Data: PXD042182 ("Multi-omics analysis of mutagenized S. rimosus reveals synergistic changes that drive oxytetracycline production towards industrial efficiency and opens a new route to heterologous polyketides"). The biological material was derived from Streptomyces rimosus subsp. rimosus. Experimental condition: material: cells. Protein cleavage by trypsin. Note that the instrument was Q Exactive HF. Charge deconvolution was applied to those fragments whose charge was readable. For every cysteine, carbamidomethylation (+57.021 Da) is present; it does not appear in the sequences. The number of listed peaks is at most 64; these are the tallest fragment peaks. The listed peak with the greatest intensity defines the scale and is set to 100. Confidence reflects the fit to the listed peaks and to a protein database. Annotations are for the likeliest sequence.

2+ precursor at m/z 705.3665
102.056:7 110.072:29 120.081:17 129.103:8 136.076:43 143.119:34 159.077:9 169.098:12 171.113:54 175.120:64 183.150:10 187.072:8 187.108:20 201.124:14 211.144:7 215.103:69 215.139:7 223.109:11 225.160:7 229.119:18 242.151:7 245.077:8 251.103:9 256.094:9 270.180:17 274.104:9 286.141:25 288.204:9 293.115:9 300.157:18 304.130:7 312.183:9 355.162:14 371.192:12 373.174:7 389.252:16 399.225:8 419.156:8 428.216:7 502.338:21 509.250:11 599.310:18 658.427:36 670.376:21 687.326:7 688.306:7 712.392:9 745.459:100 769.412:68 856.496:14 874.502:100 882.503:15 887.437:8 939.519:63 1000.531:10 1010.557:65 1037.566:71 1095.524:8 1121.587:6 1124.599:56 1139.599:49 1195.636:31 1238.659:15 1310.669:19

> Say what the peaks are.
745.459 = y7; 874.502 = y8; 1037.566 = y9; 215.103 = b2; 175.120 = y1; 1124.599 = y10; 136.076 = imm Y; 658.427 = y6; 1195.636 = y11; 286.141 = b3; 502.338 = y4; 187.108 = a2; 1310.669 = y12; 270.180 = int GVL; 389.252 = y3; 355.162 = b4-H2O; 856.496 = y8-H2O; 223.109 = int SY-CO; 256.094 = int DAS-H2O; 159.077 = int AS; 288.204 = y2; 274.104 = int DAS; 293.115 = int YE; 251.103 = int SY; 187.072 = int DA; 373.174 = b4; 215.139 = int LT; 102.056 = imm E

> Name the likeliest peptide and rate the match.
1. VDASYESGVLTLR (prob. 0.99)

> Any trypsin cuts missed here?
No, none.